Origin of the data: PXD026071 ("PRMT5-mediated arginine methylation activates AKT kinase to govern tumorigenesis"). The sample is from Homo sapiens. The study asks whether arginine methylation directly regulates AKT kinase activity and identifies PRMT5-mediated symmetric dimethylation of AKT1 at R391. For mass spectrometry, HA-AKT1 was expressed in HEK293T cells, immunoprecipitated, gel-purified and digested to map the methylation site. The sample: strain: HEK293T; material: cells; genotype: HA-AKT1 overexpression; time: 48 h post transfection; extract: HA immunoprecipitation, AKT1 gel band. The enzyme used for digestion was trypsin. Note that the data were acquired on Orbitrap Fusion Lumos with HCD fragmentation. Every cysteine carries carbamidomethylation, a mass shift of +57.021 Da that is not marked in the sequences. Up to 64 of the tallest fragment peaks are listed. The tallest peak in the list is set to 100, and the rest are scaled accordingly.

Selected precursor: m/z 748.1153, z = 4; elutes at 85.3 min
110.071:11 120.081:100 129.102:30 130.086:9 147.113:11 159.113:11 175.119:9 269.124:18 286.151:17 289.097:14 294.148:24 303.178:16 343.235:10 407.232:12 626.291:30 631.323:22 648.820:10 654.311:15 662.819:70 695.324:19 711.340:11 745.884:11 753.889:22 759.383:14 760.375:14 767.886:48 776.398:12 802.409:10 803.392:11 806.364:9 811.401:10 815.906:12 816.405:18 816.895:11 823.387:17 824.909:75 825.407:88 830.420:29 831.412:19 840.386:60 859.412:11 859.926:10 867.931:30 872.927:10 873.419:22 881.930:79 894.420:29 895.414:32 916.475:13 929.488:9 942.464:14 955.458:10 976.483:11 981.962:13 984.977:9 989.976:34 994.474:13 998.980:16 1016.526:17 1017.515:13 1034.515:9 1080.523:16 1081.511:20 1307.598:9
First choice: ERPQDVDQREAPLNNFSVAQCQLM(ox)K, 0.99
Modified residues: oxidation on M24
Formula: C124H201N39O43S2
Calculated mass: 2988.4182 Da
Mass error: +4.6 ppm
Matched intensity: 74%
Backbone bonds with an ion: 16 of 24
From protein: RAC-alpha serine/threonine-protein kinase (AKT1, P31749)
Protein positions: 40-64
Taxon: Homo sapiens
Order not fixed by the main ion series: E1-R2, P3-D5, V6-D7, Q8-A11, C21-Q22
Annotation: 147.113 = y1 +K, 294.148 = y2 +M(ox), 407.232 = y3 +L, 695.324 = y5 +CQ, 823.387 = y6 +Q, 894.420 = y7 +A, 1080.523 = y9 +SV, 286.151 = b2 +ER, 626.291 = b5 +PQD, 840.386 = b7 +VD, 662.819 = b11^2, 711.340 = b12^2 +P, 767.886 = b13^2 +L, 824.909 = b14^2 +N, 881.930 = b15^2 +N, 955.458 = b16^2 +F, 998.980 = b17^2 +S, 129.102 = y1-H2O, 130.086 = y1-NH3, 343.235 = y3-CH4SO, 631.323 = y5-CH4SO, 759.383 = y6-CH4SO, 806.364 = y6-NH3, 830.420 = y7-CH4SO, 929.488 = y8-CH4SO, 1016.526 = y9-CH4SO, 859.926 = y15-H2O^2, 269.124 = b2-NH3, 1307.598 = b11-NH3, 654.311 = b11-NH3^2, 815.906 = b14-H2O^2, 872.927 = b15-H2O^2, 873.419 = b15-NH3^2, 989.976 = b17-H2O^2, 289.097 = internal-QC, 120.081 = imm. F, 816.405 = b14-H2O^2 isotope, 825.407 = b14^2 isotope